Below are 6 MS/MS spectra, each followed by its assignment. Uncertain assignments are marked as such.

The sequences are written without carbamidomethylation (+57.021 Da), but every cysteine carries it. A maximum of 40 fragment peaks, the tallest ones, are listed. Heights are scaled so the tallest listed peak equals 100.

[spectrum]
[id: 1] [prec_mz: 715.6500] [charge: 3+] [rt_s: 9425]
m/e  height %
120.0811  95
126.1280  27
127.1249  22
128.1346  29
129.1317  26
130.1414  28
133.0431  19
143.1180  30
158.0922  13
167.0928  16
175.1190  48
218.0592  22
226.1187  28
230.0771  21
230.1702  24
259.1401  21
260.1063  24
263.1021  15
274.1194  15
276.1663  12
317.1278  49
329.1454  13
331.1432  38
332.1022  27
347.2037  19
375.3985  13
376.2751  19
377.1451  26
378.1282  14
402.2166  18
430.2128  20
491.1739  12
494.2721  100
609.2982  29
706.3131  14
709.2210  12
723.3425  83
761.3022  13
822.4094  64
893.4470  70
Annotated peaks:
mz,ion
120.0811,imm F
133.0431,imm C(cam)
158.0922,y_1-NH3
175.1190,y_1
218.0592,int. CG
230.0771,int. ND
259.1401,y_2-NH3
260.1063,b_2
263.1021,int. N[+0.9840]F
274.1194,int. LC
276.1663,y_2
317.1278,b_3
329.1454,int. VND
331.1432,int. CGL
347.2037,y_3
377.1451,int. NDF
378.1282,int. N[+0.9840]FD
402.2166,a_4
430.2128,b_4
491.1739,int. CGLC
494.2721,y_4
609.2982,y_5
706.3131,y_6-NH3
723.3425,y_6
822.4094,y_7
893.4470,y_8
Peptide candidates:
* VCGLCGN[+0.9840]FDDIAVNDFATR 90%
* VCGLCGNFDDIAVNDFATR via the M+1 peak 10%
The extra dalton could be deamidation or an isotope peak.

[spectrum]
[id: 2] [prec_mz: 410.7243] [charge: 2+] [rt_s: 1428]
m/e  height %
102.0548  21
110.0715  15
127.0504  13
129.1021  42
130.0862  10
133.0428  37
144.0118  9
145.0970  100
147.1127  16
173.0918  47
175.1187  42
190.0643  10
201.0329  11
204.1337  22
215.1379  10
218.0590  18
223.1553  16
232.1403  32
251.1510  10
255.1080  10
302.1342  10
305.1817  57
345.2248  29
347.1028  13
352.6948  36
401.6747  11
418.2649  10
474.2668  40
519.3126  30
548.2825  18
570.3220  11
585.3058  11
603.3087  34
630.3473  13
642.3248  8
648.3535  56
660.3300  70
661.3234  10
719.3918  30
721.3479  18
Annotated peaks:
mz,ion
102.0548,imm E
129.1021,y_1-H2O
130.0862,y_1-NH3
145.0970,a_2
147.1127,y_1
173.0918,b_2
204.1337,y_2
215.1379,int. TI
302.1342,b_3
305.1817,y_3
418.2649,y_4
519.3126,y_5
630.3473,y_6-H2O
648.3535,y_6
719.3918,y_7
Peptide candidates:
* TAETITGK 99%

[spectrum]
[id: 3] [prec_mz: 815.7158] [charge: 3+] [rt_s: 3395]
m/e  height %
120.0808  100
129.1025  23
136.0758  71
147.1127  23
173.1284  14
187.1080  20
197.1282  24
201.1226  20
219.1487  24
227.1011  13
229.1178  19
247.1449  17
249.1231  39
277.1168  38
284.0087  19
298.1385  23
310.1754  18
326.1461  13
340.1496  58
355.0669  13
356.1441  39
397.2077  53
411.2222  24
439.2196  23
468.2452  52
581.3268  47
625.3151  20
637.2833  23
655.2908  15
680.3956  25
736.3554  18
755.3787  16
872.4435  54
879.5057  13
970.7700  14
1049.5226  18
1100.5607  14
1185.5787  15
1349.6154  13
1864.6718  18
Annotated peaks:
mz,ion
120.0808,imm F
129.1025,y_1-H2O
136.0758,imm Y
147.1127,y_1
173.1284,int. TV-CO
201.1226,int. TV
219.1487,int. VF-CO
229.1178,int. ID
247.1449,int. VF
249.1231,int. FE-CO
277.1168,int. FE
310.1754,y_2
340.1496,b_3-H2O
397.2077,y_3
439.2196,b_4-H2O
468.2452,y_4
581.3268,y_5
655.2908,b_6-H2O
680.3956,y_6
Peptide candidates:
* Q[+0.9840]IDVDTVFEVEDENMVLASYK 75%
* QIDVDTVFEVEDEN[+0.9840]MVLASYK 15%
The fragments leave the site open.

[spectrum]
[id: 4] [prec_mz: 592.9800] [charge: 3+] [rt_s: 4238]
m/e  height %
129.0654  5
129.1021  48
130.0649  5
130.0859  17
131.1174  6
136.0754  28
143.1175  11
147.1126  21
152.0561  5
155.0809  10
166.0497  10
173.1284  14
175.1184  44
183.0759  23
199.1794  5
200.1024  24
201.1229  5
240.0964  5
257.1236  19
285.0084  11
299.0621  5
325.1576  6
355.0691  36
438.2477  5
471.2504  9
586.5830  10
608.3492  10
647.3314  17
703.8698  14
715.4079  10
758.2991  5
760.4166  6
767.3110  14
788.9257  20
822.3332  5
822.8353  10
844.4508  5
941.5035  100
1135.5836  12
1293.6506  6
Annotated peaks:
mz,ion
129.0654,int. AG
173.1284,int. LS-CO
175.1184,y_1
183.0759,b_2-NH3
200.1024,b_2
201.1229,int. LS
240.0964,b_3-NH3
257.1236,b_3
471.2504,y_8²⁺
647.3314,y_12²⁺
703.8698,y_13²⁺
715.4079,y_6
760.4166,y_14²⁺
788.9257,y_15²⁺
844.4508,y_7
941.5035,y_8
1135.5836,y_10
1293.6506,y_12
Peptide candidates:
* AQGLLSAGHPEGEQIIR via the M+1 peak 90%

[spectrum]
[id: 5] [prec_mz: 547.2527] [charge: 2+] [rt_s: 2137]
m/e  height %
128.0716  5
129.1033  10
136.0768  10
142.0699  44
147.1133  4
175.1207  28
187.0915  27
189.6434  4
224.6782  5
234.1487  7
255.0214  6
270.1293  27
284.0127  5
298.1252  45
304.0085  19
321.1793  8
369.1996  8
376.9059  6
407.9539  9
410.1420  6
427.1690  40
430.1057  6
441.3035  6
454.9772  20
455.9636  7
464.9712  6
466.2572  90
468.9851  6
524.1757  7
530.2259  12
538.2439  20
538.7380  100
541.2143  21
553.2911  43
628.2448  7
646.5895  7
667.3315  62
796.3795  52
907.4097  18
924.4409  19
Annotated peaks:
mz,ion
129.1033,y_1-H2O
147.1133,y_1
234.1487,y_2
321.1793,y_3
538.2439,p-H2O²⁺
538.7380,p-NH3²⁺
Peptide candidates:
* VTPQ[+0.9840]SDGSSSK 70%
* VTPQSDGSSSK via the M+1 peak 15%
The extra dalton could be deamidation or an isotope peak.

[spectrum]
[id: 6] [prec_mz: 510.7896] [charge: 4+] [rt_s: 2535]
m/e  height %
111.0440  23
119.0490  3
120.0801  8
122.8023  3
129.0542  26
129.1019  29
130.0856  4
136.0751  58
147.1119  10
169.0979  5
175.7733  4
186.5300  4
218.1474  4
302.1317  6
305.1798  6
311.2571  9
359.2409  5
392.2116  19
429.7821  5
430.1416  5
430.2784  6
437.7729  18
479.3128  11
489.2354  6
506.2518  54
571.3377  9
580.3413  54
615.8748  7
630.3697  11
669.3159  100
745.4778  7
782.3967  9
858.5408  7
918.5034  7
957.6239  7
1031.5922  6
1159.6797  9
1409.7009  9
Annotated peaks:
mz,ion
129.1019,y_1-H2O
130.0856,y_1-NH3
136.0751,imm Y
147.1119,y_1
218.1474,y_2
302.1317,int. VSD
305.1798,y_3
392.2116,y_4
429.7821,b_7²⁺
479.3128,b_8²⁺
489.2354,y_5-NH3
506.2518,y_5
571.3377,b_10-H2O²⁺
580.3413,b_10²⁺
669.3159,y_6
745.4778,b_6
782.3967,y_7
858.5408,b_7
957.6239,b_8
1159.6797,b_10
Peptide candidates:
* KIARLYLVSDVLYNSSAK 99%

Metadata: This sample is of Homo sapiens origin. The protease used was trypsin. Note that fragmentation was by HCD.